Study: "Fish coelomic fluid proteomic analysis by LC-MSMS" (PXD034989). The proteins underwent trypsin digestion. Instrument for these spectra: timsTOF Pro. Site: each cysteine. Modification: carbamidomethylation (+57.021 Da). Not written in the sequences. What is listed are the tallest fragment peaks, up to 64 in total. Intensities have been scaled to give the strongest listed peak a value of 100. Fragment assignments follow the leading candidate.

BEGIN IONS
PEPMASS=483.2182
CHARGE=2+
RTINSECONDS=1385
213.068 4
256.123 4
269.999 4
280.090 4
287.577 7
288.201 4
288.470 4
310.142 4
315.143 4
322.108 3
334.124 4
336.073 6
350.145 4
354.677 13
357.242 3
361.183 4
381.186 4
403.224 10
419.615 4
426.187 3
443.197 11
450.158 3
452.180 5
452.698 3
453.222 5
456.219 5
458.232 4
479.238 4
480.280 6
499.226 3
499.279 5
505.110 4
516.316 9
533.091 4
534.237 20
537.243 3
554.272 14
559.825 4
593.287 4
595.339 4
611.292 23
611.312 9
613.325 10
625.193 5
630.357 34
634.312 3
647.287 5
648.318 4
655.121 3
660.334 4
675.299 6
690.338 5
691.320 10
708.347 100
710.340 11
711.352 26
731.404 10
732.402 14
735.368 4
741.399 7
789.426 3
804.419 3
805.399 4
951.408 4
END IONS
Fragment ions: y3 +FMR 453.222, y4 +T 554.272, y5 +G 611.292, y6 +P 708.347, y6²⁺ 354.677, y7 +P 805.399, y4-NH3 537.243, y5-H2O 593.287, y6-H2O 690.338, y6-NH3 691.320, internal PGTFM 534.237
Sequence: CPPGTFMR - 0.99
Elemental formula: C41H64N12O11S2
Theoretical neutral mass: 964.4259 Da
Precursor error: -4.2 ppm
Bond coverage: 5 of 7
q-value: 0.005
Observed mass: 964.422 Da
Order not shown by the fragments: F6-R8